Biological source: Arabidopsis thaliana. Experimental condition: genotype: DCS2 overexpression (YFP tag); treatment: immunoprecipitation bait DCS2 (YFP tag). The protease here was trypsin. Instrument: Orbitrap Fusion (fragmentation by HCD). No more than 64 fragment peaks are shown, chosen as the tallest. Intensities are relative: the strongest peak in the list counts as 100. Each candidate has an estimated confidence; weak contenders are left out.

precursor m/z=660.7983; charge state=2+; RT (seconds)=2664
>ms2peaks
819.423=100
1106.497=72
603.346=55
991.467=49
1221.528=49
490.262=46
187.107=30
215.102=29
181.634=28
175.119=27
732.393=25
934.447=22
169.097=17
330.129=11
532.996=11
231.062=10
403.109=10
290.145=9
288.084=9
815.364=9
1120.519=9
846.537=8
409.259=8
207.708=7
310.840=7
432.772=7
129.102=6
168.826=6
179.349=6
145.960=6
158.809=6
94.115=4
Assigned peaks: {"y1 +R": 175.119, "y2 +D": 290.145, "y4 +SL": 490.262, "y5 +I": 603.346, "y6 +E": 732.393, "y7 +S": 819.423, "y8 +D": 934.447, "y9 +G": 991.467, "y10 +D": 1106.497, "y11 +D": 1221.528, "b2 +VD": 215.102, "b3 +D": 330.129, "a2": 187.107, "internal-DD": 231.062, "internal-DDG": 288.084, "internal-DDGD": 403.109}
Sequence: VDDGDSEISLDR, very high, 99%
Chemical formula: C52H85N15O25
Theoretical neutral mass: 1319.5841 Da
Bonds covered: 10 of 11
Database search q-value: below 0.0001
Neutral mass: 1319.582 Da
Residues the ladder does not order: S9-L10